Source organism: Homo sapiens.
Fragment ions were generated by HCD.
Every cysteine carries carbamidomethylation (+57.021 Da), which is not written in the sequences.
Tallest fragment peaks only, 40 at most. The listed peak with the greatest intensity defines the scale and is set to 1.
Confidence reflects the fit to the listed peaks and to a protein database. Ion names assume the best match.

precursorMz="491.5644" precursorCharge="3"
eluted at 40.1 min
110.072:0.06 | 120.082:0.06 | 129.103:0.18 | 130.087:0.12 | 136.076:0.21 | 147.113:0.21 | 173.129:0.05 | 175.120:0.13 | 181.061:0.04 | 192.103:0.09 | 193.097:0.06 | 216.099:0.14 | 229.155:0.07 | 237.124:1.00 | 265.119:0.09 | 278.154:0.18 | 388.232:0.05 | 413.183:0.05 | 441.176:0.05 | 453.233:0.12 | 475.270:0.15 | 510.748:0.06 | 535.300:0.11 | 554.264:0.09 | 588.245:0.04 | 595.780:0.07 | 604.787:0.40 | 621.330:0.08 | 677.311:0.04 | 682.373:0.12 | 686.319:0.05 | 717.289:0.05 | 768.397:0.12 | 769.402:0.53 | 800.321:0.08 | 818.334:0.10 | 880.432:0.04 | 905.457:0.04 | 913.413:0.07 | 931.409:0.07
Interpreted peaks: a2 = 237.12 | y10^2 = 604.79 | imm Y = 136.08 | y1 = 147.11 | y1-H2O = 129.10 | y2 = 278.15 | y1-NH3 = 130.09 | y6 = 768.40 | y7^2 = 453.23 | y9^2 = 554.26 | b2 = 265.12 | y5 = 621.33 | y10-H2O^2 = 595.78 | y8^2 = 510.75 | imm F = 120.08 | imm H = 110.07 | y11^2 = 686.32 | int. TSDH = 441.18 | y7 = 905.46 | y11-H2O^2 = 677.31
Ranked matches:
1. TYTSDHFETIMK | 0.99
Formula: C65H97N15O22S
Matched intensity: 61%
From protein: Bifunctional glutamate/proline--tRNA ligase (EPRS1, P07814)
Taxon: Homo sapiens
Residues whose order the peaks leave open: E8-I10